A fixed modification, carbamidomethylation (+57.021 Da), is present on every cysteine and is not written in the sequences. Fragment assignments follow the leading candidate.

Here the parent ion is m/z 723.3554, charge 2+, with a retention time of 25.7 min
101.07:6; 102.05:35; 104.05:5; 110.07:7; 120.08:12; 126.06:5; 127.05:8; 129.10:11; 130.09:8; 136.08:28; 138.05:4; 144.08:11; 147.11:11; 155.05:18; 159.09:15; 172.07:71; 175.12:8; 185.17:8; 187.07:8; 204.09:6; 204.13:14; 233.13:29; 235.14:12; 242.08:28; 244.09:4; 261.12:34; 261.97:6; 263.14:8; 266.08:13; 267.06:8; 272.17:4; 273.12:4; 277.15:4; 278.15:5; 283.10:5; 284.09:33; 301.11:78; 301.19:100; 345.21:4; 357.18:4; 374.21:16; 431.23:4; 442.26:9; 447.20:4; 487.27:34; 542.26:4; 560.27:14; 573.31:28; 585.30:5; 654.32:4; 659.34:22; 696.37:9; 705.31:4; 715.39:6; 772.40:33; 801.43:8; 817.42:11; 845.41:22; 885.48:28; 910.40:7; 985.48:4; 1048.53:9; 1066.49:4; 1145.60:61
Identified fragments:
- 147.11: y1
- 204.13: y2
- 301.19: y3
- 487.27: y4
- 772.40: y7
- 885.48: y8
- 1145.60: y10
- 573.31: y10^2+
- 172.07: b2
- 301.11: b3
- 129.10: y1-H2O
- 130.09: y1-NH3
- 155.05: b2-NH3
- 283.10: b3-H2O
- 284.09: b3-NH3
- 144.08: a2
- 273.12: a3
- 187.07: int(GE)
- 233.13: int(PY-CO)
- 261.12: int(PY)
- 277.15: int(YL)
- 374.21: int(PYL)
- 431.23: int(PYLG)
- 560.27: int(PYLGE)
- 659.34: int(PYLGEV)
- 102.05: immonium E
- 136.08: immonium Y
- 159.09: immonium W
Possible identities: {"NGEPYLGEVWPGK": "99%"}
Calculated monoisotopic mass: 1444.6987 Da; Error: -1.7 ppm; Intensity explained: 73%; Cleavages seen: 8 of 12; Measured neutral mass: 1444.696 Da

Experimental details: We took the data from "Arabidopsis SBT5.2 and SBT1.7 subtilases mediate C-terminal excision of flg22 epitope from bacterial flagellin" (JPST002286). Sample conditions: organism: Arabidopsis thaliana; strain: Columbia; material: native 2D gel piece of submerged culture medium; genotype: wild type; medium: B5 liquid medium with 1% sucrose; extract: in-gel Lys-C/trypsin digest. Digested with trypsin. Mass spectrometer: Q Exactive. Fragmentation method: HCD.